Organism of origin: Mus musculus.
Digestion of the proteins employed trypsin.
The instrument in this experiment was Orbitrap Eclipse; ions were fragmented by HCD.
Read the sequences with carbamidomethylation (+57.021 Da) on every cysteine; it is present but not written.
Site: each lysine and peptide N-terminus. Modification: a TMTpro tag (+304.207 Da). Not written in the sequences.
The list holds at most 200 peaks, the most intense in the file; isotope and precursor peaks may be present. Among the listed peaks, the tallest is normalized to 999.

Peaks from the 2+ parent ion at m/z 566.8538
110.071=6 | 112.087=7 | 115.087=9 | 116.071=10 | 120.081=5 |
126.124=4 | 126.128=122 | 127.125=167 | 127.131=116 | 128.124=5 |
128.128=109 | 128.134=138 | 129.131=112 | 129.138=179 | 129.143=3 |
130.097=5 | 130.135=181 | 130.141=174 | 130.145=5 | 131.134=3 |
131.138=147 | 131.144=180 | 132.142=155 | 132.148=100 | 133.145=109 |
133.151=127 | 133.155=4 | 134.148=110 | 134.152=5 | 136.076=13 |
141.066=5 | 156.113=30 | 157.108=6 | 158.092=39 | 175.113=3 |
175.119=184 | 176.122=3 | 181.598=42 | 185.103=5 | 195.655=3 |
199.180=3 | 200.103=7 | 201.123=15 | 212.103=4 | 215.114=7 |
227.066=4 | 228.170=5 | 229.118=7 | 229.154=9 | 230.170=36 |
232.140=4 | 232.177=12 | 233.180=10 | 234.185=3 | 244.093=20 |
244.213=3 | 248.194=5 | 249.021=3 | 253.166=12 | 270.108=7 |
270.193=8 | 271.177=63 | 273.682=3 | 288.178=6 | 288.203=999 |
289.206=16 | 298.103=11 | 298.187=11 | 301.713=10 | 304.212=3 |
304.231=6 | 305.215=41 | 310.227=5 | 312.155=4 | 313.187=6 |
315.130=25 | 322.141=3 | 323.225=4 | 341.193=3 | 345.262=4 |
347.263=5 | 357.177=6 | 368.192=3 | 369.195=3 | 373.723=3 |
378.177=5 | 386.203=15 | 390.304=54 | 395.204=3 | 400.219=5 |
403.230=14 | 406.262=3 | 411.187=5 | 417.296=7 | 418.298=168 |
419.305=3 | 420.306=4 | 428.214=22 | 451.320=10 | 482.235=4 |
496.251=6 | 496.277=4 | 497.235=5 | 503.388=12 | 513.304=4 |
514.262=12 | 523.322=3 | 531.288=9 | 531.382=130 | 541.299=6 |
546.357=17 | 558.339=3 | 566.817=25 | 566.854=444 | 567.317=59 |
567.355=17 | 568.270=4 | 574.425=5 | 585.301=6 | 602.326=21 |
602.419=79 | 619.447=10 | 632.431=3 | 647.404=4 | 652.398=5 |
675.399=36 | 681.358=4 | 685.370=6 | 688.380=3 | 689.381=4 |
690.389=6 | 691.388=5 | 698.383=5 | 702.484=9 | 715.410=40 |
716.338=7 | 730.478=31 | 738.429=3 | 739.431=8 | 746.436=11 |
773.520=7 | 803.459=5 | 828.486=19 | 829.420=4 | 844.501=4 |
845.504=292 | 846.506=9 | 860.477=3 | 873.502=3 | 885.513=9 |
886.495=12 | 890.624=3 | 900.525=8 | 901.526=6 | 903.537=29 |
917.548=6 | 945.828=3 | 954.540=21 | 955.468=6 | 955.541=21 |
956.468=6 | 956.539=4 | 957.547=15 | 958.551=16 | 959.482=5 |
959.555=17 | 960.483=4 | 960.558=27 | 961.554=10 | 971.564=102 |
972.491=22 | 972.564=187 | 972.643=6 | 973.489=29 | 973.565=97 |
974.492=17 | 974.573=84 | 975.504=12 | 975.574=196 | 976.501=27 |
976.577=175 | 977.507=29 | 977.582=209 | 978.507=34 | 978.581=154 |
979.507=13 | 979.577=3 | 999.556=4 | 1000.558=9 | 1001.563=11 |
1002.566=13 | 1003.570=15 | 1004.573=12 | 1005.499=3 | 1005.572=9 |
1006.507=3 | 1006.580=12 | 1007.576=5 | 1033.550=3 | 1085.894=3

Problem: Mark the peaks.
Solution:
mz,ion
175.119,y1 +R
288.203,y2 +I
403.230,y3 +D
531.288,y4 +Q
602.326,y5 +A
715.410,y6 +L
418.298,b1 +L
531.382,b2 +L
602.419,b3 +A
730.478,b4 +Q
845.504,b5 +D
157.108,y1-18
158.092,y1-17
270.193,y2-18
271.177,y2-17
386.203,y3-17
514.262,y4-17
585.301,y5-17
698.383,y6-17
828.486,b5-17
390.304,a1
503.388,a2
574.425,a3
702.484,a4
558.339,prec-17^2
566.854,prec^2
200.103,int(AQ)
201.123,int(DI-28)
229.118,int(DI)
244.093,int(QD)
313.187,int(LAQ)
315.130,int(AQD)
357.177,int(QDI)
428.214,int(LAQD)
112.087,immonium R-17
305.215,intact tag
126.124,reporter
126.128,reporter
127.125,reporter
127.131,reporter
128.124,reporter
128.128,reporter
128.134,reporter
129.131,reporter
129.138,reporter
129.143,reporter
130.135,reporter
130.141,reporter
130.145,reporter
131.134,reporter
131.138,reporter
131.144,reporter
132.142,reporter
132.148,reporter
133.145,reporter
133.151,reporter
133.155,reporter
134.148,reporter
134.152,reporter
176.122,y1 isotope
289.206,y2 isotope
419.305,b1 isotope
567.355,prec^2 isotope
846.506,b5 isotope

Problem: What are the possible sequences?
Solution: LLAQDIR
ID confidence: 0.98

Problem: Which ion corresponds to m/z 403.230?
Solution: The peak at m/z 403.230 is y3: the last 3 residues (DIR), charge 1+.

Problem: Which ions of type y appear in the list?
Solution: y1, y2, y3, y4, y5 and y6.

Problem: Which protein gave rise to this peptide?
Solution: Epoxide hydrolase 1 (Ephx1, Q9D379), residues 440 to 446.

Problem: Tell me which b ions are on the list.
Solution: b1, b2, b3, b4 and b5.